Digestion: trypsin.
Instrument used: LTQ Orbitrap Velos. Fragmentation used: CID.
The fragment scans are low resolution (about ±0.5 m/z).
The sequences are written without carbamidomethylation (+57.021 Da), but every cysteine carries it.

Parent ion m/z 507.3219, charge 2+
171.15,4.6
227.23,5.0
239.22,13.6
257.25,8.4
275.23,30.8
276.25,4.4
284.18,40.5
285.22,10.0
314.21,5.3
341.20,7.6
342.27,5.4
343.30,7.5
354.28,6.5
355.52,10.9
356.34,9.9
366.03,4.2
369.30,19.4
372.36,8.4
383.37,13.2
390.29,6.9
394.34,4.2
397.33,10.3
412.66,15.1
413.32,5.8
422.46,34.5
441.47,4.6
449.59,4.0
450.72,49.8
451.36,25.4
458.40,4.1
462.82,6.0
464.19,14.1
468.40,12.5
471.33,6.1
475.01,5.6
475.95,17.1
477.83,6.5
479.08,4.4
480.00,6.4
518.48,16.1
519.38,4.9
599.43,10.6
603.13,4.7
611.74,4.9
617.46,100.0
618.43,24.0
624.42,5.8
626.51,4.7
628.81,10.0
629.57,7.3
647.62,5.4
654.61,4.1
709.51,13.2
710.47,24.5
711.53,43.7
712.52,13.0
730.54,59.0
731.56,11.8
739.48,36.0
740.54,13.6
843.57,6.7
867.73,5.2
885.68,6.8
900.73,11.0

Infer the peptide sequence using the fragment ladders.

The precursor sits at m/z 507.3219 with charge 2+, so the neutral mass is 1012.629 Da.

y ions read from the C-terminal end; the starting point is water plus a proton (19.018):
y2 275.23: +256.21 = maybe K/Q + K/Q
y3 390.29: +115.06 = D
y4 518.48: +128.19 = K/Q
y5 617.46: +98.98 = V
y6 730.54: +113.08 = L/I
y7 843.57: +113.03 = L/I
y8 900.73: +57.16 = G
How far from the last y ion to MH+? 112.91 = L/I

We read the b series from the N-terminus, starting from a proton (1.007):
b2 171.15: +170.14 = a gap that fits A + V, or G + L/I (order open)
b3 284.18: +113.03 = L/I
b4 397.33: +113.15 = L/I
b6 624.42: +227.09 = a gap that fits A + R, or K/Q + V, or L/I + N (order open)
b7 739.48: +115.06 = D
b8 867.73: +128.25 = K/Q
From the last b ion to the whole peptide (MH+, less water): 127.90 = K/Q

For the matched peptide, LGLLVQDKK, the calculated mass is 1012.628 Da. These steps cannot tell L from I or K from Q.

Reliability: very high
Fragment assignments: b2+ (171.15), y2-H2O+ (257.25), y2+ (275.23), b3+ (284.18), y3-H2O+ (372.36), y3+ (390.29), b4+ (397.33), y7++ (422.46), y8++ (450.72), a5+ (468.40), y4+ (518.48), y4+ iso1 (519.38), y5-H2O+ (599.43), y5+ (617.46), y5+ iso1 (618.43), b6+ (624.42), y6+ (730.54), y6+ iso1 (731.56), b7+ (739.48), b7+ iso1 (740.54), y7+ (843.57), b8+ (867.73), y8+ (900.73)